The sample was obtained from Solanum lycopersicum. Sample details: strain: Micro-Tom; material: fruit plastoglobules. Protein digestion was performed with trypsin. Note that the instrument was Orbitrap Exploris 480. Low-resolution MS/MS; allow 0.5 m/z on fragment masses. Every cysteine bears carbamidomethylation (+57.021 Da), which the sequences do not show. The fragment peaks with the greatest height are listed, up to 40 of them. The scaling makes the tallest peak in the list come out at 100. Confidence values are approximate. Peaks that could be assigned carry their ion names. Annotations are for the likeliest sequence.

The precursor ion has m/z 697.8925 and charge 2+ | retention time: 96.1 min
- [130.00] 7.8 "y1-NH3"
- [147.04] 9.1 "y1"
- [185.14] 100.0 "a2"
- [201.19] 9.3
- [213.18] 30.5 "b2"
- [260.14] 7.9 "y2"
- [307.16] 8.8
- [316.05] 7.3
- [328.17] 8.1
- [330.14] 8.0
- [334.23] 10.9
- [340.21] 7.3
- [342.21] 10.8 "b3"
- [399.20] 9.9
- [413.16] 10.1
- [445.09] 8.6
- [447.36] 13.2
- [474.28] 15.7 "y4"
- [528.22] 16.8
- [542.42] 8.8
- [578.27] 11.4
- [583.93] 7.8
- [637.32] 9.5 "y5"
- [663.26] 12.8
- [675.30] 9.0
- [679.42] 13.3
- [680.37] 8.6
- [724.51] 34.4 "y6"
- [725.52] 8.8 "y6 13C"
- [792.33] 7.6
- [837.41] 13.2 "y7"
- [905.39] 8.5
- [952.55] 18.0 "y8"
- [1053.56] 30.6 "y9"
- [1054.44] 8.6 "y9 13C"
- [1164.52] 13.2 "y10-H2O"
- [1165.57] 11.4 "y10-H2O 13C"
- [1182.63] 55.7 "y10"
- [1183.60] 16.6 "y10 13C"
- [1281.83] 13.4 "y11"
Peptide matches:
  IVETDLSYTLIK: 0.99
Modified residues: none; Monoisotopic mass: 1393.7704 Da; Precursor mass error: -0.0 ppm; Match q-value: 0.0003; Protein's organism: Solanum lycopersicum; Precursor neutral mass: 1393.770 Da